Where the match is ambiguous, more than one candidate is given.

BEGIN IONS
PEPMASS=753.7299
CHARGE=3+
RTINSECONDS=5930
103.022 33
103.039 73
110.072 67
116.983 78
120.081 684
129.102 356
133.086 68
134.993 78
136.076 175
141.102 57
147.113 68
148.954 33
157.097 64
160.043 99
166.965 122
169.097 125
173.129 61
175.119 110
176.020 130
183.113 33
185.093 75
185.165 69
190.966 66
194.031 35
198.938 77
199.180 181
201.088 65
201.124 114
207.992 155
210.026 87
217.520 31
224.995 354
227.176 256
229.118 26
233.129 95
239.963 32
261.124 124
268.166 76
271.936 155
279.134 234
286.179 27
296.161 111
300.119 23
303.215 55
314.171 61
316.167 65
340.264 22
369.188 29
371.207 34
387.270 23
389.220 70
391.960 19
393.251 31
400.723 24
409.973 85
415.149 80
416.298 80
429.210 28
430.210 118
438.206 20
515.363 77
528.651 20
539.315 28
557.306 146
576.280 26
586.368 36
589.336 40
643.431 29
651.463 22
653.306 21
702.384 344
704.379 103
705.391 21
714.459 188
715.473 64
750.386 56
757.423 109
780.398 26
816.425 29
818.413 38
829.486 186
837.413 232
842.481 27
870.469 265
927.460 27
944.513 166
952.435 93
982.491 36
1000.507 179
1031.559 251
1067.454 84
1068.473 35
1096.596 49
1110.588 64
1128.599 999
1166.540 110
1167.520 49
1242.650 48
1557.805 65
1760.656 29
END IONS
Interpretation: (+42.01)-ASIKPYPAFNPSDDAQVLRK, almost certain, 99%
Monoisotopic mass: 2258.1695 Da
Matched intensity: 56%
Cleavages seen: 16 of 19
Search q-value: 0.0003
From protein: Annexin (A0A4D5S1V7)
Observed mass: 2258.168 Da
Order not fixed by the main ion series: A1-S2, K4-P5, P7-A8
Peaks accounted for: 120.081 is immonium F | 129.102 is y1-H2O | 136.076 is immonium Y | 141.102 is int. PA-CO | 147.113 is y1 | 157.097 is int. PS-CO | 169.097 is int. PA | 173.129 is int. SI-CO | 183.113 is int. SI-H2O | 185.093 is int. PS | 201.088 is b2 | 201.124 is int. SI | 233.129 is int. PY-CO | 261.124 is int. PY | 286.179 is a3 | 296.161 is b3-H2O | 300.119 is int. PSD | 303.215 is y2 | 314.171 is b3 | 316.167 is int. PAF | 389.220 is int. KPY | 415.149 is int. PSDD | 416.298 is y3 | 429.210 is int. PYPA | 430.210 is int. PAFN | 515.363 is y4 | 539.315 is b5 | 576.280 is int. PYPAF | 643.431 is y5 | 702.384 is b6 | 714.459 is y6 | 829.486 is y7 | 842.481 is a8 | 870.469 is b8 | 944.513 is y8 | 1000.507 is b9-NH3 | 1031.559 is y9 | 1110.588 is y10-H2O | 1128.599 is y10 | 1242.650 is y11 | 1557.805 is y14

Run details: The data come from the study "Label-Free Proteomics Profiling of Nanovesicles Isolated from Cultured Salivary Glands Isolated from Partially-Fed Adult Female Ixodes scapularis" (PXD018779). The biological material was derived from Ixodes scapularis. Experimental condition: material: salivary gland extracellular vesicles; time: partially fed adult female, 24 hours ex vivo culture; medium: L15C300 vesicle-free medium; extract: sucrose gradient vesicle fraction. Proteolytic enzyme: trypsin. MS used: Q Exactive HF.